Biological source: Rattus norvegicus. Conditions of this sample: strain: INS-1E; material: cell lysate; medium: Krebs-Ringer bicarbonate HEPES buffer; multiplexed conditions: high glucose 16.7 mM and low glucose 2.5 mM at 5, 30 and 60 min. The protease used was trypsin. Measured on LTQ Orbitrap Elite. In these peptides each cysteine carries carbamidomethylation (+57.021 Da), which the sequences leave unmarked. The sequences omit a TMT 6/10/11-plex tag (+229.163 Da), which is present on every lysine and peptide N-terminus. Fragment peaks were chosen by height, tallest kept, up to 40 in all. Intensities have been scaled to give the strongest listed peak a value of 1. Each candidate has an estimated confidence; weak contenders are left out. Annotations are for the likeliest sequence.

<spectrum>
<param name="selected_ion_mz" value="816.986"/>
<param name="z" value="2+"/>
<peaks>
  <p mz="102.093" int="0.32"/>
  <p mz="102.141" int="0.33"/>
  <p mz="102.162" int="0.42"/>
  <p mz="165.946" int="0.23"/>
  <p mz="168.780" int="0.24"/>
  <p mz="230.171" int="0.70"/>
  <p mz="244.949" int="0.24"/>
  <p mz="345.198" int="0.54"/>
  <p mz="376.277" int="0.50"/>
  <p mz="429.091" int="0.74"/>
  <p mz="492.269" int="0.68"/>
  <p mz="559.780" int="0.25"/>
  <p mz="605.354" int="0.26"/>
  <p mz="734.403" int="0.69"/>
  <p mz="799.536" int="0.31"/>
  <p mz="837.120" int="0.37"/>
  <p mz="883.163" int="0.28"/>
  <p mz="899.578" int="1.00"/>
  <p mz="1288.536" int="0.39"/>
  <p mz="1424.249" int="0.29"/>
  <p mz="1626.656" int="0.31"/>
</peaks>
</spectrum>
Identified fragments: 376.277: y1 +K; 899.578: y6; 345.198: b1 +D; 492.269: b2 +F; 605.354: b3 +L; 734.403: b4 +E; 230.171: tag ion
Peptide call: DFLEPLLEAK
ID confidence: 99%
Alternatives: -
PTMs: only the fixed ones | Calculated mass: 1631.9540 Da | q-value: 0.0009 | Order not shown by the fragments: P5-A9